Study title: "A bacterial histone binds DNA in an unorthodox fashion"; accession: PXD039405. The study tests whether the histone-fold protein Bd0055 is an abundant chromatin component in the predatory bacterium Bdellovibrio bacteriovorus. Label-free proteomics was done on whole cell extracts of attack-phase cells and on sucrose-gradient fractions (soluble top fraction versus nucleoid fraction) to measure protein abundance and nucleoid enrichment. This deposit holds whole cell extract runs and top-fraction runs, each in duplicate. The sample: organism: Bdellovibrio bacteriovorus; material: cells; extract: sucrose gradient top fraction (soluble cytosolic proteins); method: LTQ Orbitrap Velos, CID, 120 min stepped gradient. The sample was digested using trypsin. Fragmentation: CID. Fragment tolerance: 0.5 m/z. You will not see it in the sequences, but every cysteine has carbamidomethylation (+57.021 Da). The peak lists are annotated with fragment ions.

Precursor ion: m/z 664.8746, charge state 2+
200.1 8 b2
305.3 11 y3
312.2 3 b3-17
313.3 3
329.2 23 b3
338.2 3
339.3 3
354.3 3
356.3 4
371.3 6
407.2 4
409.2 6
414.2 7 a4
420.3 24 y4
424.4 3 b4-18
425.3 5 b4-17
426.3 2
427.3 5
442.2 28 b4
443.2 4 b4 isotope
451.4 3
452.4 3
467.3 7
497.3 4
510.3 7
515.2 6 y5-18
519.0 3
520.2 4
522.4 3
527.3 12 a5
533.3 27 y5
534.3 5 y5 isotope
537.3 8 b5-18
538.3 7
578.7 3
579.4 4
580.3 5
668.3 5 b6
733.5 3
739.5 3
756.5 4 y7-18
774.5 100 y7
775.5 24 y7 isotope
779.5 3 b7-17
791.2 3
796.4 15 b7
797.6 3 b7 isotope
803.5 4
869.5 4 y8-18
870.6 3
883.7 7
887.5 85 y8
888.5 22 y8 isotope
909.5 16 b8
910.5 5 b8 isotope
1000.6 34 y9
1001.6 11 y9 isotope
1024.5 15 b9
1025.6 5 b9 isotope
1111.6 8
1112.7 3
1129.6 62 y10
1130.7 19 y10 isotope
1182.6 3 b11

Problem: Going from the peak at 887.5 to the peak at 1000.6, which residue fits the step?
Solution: It works out to 113.1, which fits leucine or isoleucine (L/I) (residue mass 113.1).

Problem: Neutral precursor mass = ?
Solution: 1327.735 Da. Working: subtract the proton mass 1.00728 from the m/z, then multiply by 2.

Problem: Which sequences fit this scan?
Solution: AQEIILQLDSAK, 99%

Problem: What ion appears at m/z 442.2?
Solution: The peak at m/z 442.2 comes from b4, that is, the first 4 residues (AQEI), charge 1+.

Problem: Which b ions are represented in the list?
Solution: b2, b3, b4, b6, b7, b8, b9 and b11.

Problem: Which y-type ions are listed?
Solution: y3, y4, y5, y7, y8, y9 and y10.

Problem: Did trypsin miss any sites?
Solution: No missed sites.